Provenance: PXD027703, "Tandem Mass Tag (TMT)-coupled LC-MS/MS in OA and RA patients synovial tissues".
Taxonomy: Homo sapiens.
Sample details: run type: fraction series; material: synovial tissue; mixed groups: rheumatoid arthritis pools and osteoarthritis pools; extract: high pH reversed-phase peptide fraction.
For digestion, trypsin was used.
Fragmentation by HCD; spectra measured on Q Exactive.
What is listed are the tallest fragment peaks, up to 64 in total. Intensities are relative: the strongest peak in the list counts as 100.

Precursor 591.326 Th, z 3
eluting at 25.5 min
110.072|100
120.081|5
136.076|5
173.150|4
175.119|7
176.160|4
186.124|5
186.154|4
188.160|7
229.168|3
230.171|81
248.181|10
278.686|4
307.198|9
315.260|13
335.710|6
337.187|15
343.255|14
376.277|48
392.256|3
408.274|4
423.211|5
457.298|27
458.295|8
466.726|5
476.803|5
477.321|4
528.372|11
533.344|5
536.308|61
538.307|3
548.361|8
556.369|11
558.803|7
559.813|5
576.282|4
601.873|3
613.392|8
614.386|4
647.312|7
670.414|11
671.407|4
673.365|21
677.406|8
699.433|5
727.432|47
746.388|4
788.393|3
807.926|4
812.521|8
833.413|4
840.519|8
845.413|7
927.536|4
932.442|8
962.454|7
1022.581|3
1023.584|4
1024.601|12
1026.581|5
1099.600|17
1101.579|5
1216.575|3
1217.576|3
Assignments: 110.07 is immonium H | 230.17 is intact tag | 315.26 is a1 | 337.19 is y3(2+) | 343.26 is b1 | 376.28 is y1 | 423.21 is y5(2+) | 457.30 is b2 | 466.73 is y6(2+) | 528.37 is a3 | 536.31 is y2 | 556.37 is b3 | 613.39 is b4 | 670.41 is b5 | 673.37 is y3 | 699.43 is a6 | 727.43 is b6 | 788.39 is y4 | 812.52 is a7 | 840.52 is b7 | 845.41 is y5 | 927.54 is b8 | 932.44 is y6 | 1099.60 is b10
Likeliest peptide: [TMT6plex]-INVGGGLSGDHC[Carbamidomethyl]K[TMT6plex]
Confidence in the match: 0.99
Lower-ranked matches: none found
Elemental formula: C69[13C]8H128N20[15N]2O23S
Calculated monoisotopic mass: 1770.9452 Da
Intensity explained: 72%
Backbone bonds with an ion: 12 of 12
Protein match: Complement component C8 alpha chain (C8A, P07357)
Species: Homo sapiens
Neutral mass: 1770.956 Da
Residues the ladder does not order: none